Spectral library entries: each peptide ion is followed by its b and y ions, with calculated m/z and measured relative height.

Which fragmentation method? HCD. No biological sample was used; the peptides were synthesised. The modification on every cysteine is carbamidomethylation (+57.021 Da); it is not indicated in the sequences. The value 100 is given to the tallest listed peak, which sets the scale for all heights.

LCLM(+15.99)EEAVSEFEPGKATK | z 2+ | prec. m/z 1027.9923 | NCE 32
147.113:2 = y1
248.160:5 = y2
274.122:40 = b2
319.198:13 = y3
387.206:18 = b3
447.293:5 = y4
504.314:5 = y5
534.241:10 = b4
601.367:100 = y6
663.284:6 = b5
730.409:11 = y7
792.327:5 = b6
863.364:7 = b7
877.478:14 = y8
962.432:5 = b8
1006.520:5 = y9
1093.552:55 = y10
1192.621:20 = y11
1263.658:20 = y12
1392.701:11 = y13
1521.743:12 = y14

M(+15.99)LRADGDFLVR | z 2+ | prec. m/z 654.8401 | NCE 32
175.119:63 = y1
261.127:5 = b2
274.187:6 = y2
387.271:4 = y3
388.174:2 = b7++
417.228:3 = b3
518.250:2 = b9++
524.780:6 = y9++
534.340:100 = y4
581.322:9 = y10++
603.292:22 = b5
649.367:2 = y5
706.388:46 = y6
775.340:44 = b7
821.415:10 = y7
892.452:25 = y8
922.409:18 = b8
1035.493:17 = b9
1134.561:10 = b10

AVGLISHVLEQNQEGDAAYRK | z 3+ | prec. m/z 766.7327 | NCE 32
147.113:35 = y1
171.113:61 = b2
228.134:70 = b3
304.679:9 = y5++
341.218:39 = b4
390.704:9 = y7++
455.225:9 = y8++
466.277:9 = y3
519.254:9 = y9++
537.314:22 = y4
608.352:74 = y5
678.393:17 = b7
695.378:9 = b13++
704.826:9 = y12++
723.378:22 = y6
777.462:26 = b8
780.400:100 = y7
879.432:30 = y15++
890.546:26 = b9
909.442:65 = y8
922.948:30 = y16++
979.490:30 = y17++
1037.501:26 = y9
1064.543:48 = y19++
1147.647:17 = b11
1151.544:22 = y10
1279.603:13 = y11
1521.729:13 = y13